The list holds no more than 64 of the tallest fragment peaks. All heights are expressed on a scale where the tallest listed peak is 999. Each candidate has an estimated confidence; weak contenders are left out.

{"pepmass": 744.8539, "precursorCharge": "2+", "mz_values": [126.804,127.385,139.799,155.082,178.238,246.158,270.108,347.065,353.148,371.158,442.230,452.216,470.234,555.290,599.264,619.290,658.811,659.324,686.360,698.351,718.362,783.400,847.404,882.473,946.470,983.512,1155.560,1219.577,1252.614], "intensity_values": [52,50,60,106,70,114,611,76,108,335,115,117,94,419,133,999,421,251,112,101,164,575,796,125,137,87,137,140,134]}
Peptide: ATPGDTVEVPM[Oxidation]EAR - 99%
Modifications: oxidation on M11; Molecular formula: C61H101N17O24S; Calculated mass: 1487.6926 Da; Share of listed intensity explained: 74%; Bond coverage: 7 of 13; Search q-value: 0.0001; Protein: WD repeat-containing protein 43 (LOC113505087, A0A7E5WTB8); Protein's organism: Trichoplusia ni
Identified fragments: 155.082 (b2-H2O) | 246.158 (y2) | 270.108 (internal-PGD) | 371.158 (internal-TPGD) | 555.290 (y5-CH4SO) | 619.290 (y5) | 658.811 (y12(2+)) | 718.362 (y6) | 783.400 (y7-CH4SO) | 847.404 (y7) | 882.473 (y8-CH4SO) | 946.470 (y8) | 1219.577 (y11)

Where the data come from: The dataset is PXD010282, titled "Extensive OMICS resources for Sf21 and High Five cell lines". The study's record names Spodoptera frugiperda and Trichoplusia ni. Experimental condition: strain: High Five; material: cells; extract: tryptic peptides, high pH reversed-phase prefractionated; method: MaxQuant Andromeda peak list, HCD FTMS. Digestion was done with trypsin. Note that fragments of known charge are reported as if singly charged.